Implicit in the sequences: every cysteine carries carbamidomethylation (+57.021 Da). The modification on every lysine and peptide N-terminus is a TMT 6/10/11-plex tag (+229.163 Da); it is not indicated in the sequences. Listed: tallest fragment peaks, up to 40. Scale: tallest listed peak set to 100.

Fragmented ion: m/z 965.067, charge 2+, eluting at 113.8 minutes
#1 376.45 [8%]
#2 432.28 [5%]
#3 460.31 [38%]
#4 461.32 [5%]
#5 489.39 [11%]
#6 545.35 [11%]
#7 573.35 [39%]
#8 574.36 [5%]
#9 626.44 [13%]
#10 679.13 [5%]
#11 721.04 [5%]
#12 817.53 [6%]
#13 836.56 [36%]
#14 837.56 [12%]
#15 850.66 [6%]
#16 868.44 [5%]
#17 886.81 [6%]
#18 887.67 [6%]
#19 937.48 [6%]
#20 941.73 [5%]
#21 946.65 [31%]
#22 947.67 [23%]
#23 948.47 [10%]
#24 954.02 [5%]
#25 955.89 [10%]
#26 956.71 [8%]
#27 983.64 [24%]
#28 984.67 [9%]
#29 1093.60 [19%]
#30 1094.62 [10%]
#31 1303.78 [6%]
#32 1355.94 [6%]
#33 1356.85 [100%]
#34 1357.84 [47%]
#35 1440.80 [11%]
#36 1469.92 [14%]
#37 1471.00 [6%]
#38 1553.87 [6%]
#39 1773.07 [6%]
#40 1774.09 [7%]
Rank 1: TEIPFEFPLHLK (99%)
Molecular formula: C88[13C]8H147N17[15N]2O22
Matched intensity: 87%
Backbone bonds with an ion: 8 of 11
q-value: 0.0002
From protein: Vacuolar protein sorting-associated protein 26C (VPS26C, O14972)
Location: 89-100
Organism: Homo sapiens
Precursor neutral mass: 1928.119 Da
Assignments: 1356.85 y9 | 1357.84 y9 iso1 | 573.35 b3 | 460.31 b2 | 836.56 y5 | 946.65 b6 | 983.64 y6 | 947.67 b6 iso1 | 1093.60 b7 | 1469.92 y10 | 626.44 y3 | 837.56 y5 iso1 | 489.39 y2 | 1440.80 b10 | 545.35 a3 | 1094.62 b7 iso1 | 955.89 prec-H2O²⁺ | 984.67 y6 iso1 | 376.45 y1 | 1303.78 b9 | 1553.87 b11 | 817.53 b5 | 1471.00 y10 iso1 | 461.32 b2 iso1 | 574.36 b3 iso1 | 432.28 a2 | 721.04 b10²⁺ | 679.13 y9²⁺

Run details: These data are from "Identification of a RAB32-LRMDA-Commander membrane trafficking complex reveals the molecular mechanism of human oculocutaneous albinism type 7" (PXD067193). The analysed material came from Homo sapiens. Experimental condition: material: GFP-trap pulldown from cultured cells; treatment: GFP-trap pull-down; method: TMT 10plex, high-pH fractionated, SPS-MS3, Proteome Discoverer result file. Proteins were digested with trypsin. Fragmentation was done with CID. Low-resolution MS/MS; allow 0.5 m/z on fragment masses.